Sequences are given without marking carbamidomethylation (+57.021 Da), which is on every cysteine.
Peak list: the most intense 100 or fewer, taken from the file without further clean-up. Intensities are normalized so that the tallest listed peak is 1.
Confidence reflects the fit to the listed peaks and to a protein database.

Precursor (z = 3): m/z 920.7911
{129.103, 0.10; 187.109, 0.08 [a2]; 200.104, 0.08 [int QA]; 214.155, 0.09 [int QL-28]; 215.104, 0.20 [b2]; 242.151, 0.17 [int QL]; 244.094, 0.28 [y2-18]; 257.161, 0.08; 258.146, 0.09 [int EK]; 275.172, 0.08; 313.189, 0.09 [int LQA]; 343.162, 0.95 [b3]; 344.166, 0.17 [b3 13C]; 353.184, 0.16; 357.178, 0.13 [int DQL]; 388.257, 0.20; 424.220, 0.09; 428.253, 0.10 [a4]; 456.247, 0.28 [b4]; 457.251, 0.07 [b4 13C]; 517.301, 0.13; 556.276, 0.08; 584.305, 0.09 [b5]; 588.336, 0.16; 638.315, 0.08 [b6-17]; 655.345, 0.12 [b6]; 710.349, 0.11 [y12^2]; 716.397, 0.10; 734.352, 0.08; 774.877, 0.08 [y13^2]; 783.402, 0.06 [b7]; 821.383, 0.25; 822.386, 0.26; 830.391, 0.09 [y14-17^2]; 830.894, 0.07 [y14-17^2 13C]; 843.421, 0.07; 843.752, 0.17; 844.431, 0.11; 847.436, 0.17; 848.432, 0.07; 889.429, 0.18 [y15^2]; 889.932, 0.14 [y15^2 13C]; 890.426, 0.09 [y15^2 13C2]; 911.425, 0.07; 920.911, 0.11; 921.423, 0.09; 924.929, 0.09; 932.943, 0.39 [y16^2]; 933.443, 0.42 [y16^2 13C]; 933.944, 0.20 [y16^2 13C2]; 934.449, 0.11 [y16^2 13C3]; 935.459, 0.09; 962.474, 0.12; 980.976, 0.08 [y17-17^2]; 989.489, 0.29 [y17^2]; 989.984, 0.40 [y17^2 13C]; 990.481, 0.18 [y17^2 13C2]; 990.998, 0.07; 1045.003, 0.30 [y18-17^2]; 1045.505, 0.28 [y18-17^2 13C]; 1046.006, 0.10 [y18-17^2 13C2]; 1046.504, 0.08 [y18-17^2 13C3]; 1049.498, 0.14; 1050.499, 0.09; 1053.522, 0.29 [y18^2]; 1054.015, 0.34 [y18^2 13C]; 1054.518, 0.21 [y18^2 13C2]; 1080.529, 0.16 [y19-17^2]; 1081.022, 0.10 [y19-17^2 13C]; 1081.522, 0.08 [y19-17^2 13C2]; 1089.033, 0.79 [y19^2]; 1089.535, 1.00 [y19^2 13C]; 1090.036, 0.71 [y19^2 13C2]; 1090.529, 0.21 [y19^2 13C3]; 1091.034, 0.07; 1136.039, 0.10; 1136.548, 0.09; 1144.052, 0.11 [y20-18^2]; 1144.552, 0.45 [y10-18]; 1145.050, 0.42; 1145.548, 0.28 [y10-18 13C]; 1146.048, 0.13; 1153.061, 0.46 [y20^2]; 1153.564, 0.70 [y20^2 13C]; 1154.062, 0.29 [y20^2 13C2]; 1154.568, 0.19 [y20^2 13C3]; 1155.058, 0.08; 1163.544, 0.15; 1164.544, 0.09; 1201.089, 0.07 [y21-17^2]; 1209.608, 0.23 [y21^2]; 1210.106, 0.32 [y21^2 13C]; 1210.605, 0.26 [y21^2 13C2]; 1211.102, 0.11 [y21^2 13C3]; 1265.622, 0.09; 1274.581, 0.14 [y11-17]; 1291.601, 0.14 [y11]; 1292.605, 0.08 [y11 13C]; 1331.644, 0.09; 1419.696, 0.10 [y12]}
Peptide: VDQLQAQLSTQEKEMEKLVQGDQD 99%
PTMs: none; Theoretical neutral mass: 2759.3284 Da; Share of listed intensity explained: 76%; Source protein: Calcium-binding and coiled-coil domain-containing protein 2 (CALCOCO2, Q13137); Residues: 230-253; Neutral mass: 2759.351 Da

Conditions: This sample is of Homo sapiens origin. Which fragmentation method? HCD.